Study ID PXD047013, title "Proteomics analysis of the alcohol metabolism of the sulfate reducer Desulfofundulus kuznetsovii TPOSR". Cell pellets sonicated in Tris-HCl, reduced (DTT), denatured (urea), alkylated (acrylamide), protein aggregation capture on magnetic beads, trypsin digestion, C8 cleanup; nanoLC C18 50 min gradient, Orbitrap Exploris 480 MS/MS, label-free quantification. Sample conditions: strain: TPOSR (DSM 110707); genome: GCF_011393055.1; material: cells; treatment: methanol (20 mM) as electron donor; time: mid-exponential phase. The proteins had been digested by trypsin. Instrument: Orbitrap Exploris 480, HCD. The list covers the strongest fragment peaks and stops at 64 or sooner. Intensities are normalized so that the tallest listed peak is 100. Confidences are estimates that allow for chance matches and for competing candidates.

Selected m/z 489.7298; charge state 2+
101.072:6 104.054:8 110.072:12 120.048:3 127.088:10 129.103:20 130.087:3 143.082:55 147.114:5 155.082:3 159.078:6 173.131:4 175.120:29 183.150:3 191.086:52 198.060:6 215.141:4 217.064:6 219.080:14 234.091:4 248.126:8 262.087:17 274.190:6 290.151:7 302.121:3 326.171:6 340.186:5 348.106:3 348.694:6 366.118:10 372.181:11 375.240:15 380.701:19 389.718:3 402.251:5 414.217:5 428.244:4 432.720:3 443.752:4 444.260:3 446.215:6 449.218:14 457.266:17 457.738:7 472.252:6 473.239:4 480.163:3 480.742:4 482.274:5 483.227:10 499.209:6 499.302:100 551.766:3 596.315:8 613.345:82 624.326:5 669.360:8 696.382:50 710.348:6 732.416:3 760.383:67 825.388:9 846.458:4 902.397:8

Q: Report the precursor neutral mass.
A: From (m/z − 1.00728) × 2 we get 977.445 Da.

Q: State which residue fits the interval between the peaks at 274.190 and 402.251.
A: For a gap of 128.061, the match is glutamine (Q), with residue mass 128.059.

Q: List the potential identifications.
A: SMM[Oxidation]NPQVR
Match probability: 99%

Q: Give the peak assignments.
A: 101.072 (imm(Q)), 104.054 (imm(M)), 175.120 (y1), 191.086 (a2), 219.080 (b2), 234.091 (int(M[Oxidation]N-28)), 262.087 (int(M[Oxidation]N)), 274.190 (y2), 302.121 (b3-64), 348.106 (b3-18), 366.118 (b3), 372.181 (y6-17^2), 402.251 (y3), 414.217 (y7-64^2), 446.215 (y7^2), 480.163 (b4), 482.274 (y4-17), 499.302 (y4), 596.315 (y5-17), 613.345 (y5), 696.382 (y6-64), 760.383 (y6)

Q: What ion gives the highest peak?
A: The identity of the m/z 499.302 peak is y4: the last 4 residues (PQVR), charge 1+.

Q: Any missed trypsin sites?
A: Count: 0.

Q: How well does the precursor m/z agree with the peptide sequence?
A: A theoretical m/z of 489.7284 puts the error at +2.8 ppm.